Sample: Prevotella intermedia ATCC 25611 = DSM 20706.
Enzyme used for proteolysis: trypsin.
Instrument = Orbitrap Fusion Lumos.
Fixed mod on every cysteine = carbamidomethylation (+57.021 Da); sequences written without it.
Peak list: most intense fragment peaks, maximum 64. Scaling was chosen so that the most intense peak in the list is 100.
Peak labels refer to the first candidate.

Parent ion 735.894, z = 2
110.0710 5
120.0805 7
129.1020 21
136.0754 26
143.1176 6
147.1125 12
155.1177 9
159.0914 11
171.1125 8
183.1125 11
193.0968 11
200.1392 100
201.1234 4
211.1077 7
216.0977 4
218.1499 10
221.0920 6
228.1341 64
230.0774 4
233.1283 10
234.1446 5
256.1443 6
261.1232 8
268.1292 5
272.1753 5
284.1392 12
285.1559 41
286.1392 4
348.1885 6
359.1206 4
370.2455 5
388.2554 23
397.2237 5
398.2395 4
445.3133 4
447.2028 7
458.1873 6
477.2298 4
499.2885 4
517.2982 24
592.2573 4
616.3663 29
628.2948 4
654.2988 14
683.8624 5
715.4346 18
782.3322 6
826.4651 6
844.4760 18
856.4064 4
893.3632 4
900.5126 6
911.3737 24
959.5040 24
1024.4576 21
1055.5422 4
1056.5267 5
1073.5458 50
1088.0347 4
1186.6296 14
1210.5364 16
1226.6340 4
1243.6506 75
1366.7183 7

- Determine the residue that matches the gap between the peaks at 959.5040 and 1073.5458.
  The step is 114.0418; asparagine (N) has residue mass 114.0429 and matches it.

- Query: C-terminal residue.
  The residue is lysine (K).

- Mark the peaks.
  147.1125 y1, 218.1499 y2, 388.2554 y4, 517.2982 y5, 616.3663 y6, 715.4346 y7, 844.4760 y8, 959.5040 y9, 1073.5458 y10, 1186.6296 y11, 1243.6506 y12, 228.1341 b2, 285.1559 b3, 398.2395 b4, 129.1020 y1-H2O, 201.1234 y2-NH3, 370.2455 y4-H2O, 499.2885 y5-H2O, 826.4651 y8-H2O, 1055.5422 y10-H2O, 1056.5267 y10-NH3, 1226.6340 y12-NH3, 211.1077 b2-NH3, 268.1292 b3-NH3, 200.1392 a2, 143.1176 int(LG-CO), 171.1125 int(LG), 230.0774 int(ND), 286.1392 int(VEG), 359.1206 int(NDE), 458.1873 int(NDEV)

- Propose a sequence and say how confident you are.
  NLGLNDEVVEGLAK
Match probability: 99%
Could also be: none close

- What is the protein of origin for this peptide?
  Pyruvate, phosphate dikinase (CLI71_02495, A0A2A6EHQ0), residues 114 to 127; it is shared, with other genes numbering 11.

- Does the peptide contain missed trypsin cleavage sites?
  It has none.

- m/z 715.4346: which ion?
  The signal at m/z 715.4346 is annotated y7: the last 7 residues (VVEGLAK), charge 1+.